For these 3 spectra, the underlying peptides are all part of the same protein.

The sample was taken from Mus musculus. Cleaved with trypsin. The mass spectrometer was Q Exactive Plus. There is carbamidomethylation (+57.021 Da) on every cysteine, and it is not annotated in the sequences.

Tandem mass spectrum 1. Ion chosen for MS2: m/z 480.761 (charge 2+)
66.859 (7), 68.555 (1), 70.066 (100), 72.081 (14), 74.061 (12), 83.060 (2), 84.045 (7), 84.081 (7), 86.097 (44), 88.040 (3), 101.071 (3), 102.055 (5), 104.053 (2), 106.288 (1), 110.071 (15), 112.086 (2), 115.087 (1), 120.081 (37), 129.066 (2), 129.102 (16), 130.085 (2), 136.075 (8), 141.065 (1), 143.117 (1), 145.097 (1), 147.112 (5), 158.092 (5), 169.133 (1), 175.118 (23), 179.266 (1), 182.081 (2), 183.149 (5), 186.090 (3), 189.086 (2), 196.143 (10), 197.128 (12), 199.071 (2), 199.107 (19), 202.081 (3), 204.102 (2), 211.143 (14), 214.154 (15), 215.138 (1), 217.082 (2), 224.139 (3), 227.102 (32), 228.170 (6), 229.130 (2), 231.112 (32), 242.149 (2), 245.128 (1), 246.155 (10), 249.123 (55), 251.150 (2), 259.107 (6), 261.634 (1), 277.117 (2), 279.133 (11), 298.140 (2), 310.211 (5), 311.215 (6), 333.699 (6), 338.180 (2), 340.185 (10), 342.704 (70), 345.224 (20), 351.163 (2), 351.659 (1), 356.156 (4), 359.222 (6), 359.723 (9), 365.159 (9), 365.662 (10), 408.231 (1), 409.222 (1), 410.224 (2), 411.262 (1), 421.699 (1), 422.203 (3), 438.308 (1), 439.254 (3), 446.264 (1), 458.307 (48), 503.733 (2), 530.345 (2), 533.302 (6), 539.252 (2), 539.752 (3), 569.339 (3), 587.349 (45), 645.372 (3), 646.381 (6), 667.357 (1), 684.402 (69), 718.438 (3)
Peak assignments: {"imm. P": 70.066, "imm. V": 72.081, "imm. E-H2O": 84.045, "imm. L/I": 86.097, "a1": 102.055, "imm. R-NH3": 112.086, "imm. F": 120.081, "y1-NH3": 158.092, "y1": 175.118, "internal PE-CO": 199.107, "internal PE": 227.102, "y2-NH3": 229.130, "internal FP": 245.128, "y2": 246.155, "a2": 249.123, "b2-H2O": 259.107, "b2": 277.117, "y6-H2O 2+": 333.699, "internal PEL": 340.185, "y6 2+": 342.704, "y3": 345.224, "b3-H2O": 356.156, "internal PELV": 439.254, "y4": 458.307, "y5-H2O": 569.339, "y5": 587.349, "y6": 684.402}
Putative peptide: EFPELVAR
Chance of being right: 99%

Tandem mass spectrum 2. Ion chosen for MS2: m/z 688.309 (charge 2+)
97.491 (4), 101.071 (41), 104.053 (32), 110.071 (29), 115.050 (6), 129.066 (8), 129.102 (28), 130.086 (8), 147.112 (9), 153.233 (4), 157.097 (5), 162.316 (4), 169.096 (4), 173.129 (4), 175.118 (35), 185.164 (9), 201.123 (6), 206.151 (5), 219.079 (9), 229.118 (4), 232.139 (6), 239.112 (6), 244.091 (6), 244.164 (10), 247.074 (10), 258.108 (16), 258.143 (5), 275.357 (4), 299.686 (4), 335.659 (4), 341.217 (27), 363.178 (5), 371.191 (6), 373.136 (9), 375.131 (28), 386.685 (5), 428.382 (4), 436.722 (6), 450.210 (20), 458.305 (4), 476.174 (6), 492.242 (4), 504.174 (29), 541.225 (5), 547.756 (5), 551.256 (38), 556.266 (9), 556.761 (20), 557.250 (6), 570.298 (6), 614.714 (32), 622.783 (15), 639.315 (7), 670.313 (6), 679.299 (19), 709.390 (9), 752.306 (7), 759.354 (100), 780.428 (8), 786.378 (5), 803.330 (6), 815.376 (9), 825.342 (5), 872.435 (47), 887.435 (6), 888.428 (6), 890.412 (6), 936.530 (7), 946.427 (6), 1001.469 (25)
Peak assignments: {"imm. Q": 101.071, "imm. M": 104.053, "imm. H": 110.071, "y1": 175.118, "a2": 219.079, "y2": 232.139, "internal HT": 239.112, "internal DQ": 244.091, "b2": 247.074, "internal QE": 258.108, "y6-H2O 2+": 335.659, "y3": 363.178, "internal QEL": 371.191, "internal DQE": 373.136, "b3": 375.131, "y8 2+": 436.722, "y4": 450.210, "a4": 476.174, "y9-H2O 2+": 492.242, "b4": 504.174, "y5": 551.256, "y10-H2O 2+": 556.266, "y10-NH3 2+": 556.761, "y11 2+": 622.783, "parent-H2O 2+": 679.299, "y7": 759.354, "y8": 872.435, "y9": 1001.469}
Putative peptide: MDQELAHTSMGR
Chance of being right: 99%

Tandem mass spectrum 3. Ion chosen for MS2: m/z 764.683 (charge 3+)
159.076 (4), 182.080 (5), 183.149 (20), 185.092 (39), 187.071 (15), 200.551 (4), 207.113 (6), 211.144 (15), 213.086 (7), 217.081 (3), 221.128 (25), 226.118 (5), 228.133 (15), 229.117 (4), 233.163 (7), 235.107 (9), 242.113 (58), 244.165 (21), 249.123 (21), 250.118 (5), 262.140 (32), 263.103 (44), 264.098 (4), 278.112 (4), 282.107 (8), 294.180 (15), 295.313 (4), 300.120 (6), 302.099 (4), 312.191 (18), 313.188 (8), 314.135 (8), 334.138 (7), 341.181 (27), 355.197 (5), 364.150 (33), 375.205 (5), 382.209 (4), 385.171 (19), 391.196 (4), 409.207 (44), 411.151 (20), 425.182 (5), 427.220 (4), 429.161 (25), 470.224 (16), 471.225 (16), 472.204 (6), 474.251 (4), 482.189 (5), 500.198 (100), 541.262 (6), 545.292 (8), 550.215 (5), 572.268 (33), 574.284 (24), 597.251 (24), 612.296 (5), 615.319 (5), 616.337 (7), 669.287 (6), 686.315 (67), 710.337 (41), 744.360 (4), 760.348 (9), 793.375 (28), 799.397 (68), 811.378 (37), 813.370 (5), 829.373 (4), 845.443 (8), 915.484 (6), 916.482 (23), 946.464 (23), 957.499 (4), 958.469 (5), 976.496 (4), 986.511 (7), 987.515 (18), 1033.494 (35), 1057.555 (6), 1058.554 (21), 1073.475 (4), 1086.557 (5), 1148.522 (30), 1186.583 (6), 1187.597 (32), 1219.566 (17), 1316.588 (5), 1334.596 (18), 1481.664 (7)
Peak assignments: {"internal DA-CO": 159.076, "internal PI-CO": 183.149, "a2": 185.092, "internal DA": 187.071, "internal SF-CO": 207.113, "internal PI": 211.144, "b2": 213.086, "internal SE": 217.081, "internal TF-CO": 221.128, "internal LN": 228.133, "internal SF": 235.107, "internal TF": 249.123, "internal NY-CO": 250.118, "y2": 262.140, "internal FD": 263.103, "internal NY": 278.112, "b3-H2O": 282.107, "internal PIT-H2O": 294.180, "b3": 300.120, "internal DAD": 302.099, "internal PIT": 312.191, "internal PSE": 314.135, "internal FDA": 334.138, "internal TFD": 364.150, "internal FLN": 375.205, "internal PSEA": 385.171, "y3-H2O": 391.196, "y3": 409.207, "b4-H2O": 411.151, "internal NYF": 425.182, "b4": 429.161, "a5": 472.204, "b5-H2O": 482.189, "b5": 500.198, "y4": 572.268, "internal PITFD": 574.284, "b6": 597.251, "y5-NH3": 669.287, "y5": 686.315, "b7": 710.337, "b8-H2O": 793.375, "y6": 799.397, "b8": 811.378, "y7": 946.464, "y8": 1033.494, "b10": 1073.475, "y9": 1148.522, "y10": 1219.566, "y11-H2O": 1316.588, "y11": 1334.596, "y12": 1481.664}
Putative peptide: DPSEAPITFDADSFLNYFDK
Chance of being right: 99%

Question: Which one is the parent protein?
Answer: Protein ecdysoneless homolog (Ecd, Q9CS74).

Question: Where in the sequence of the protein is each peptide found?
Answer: EFPELVAR (101-108), DPSEAPITFDADSFLNYFDK (475-494), MDQELAHTSMGR (547-558).

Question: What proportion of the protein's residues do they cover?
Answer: 40 of 641 residues covered (6%).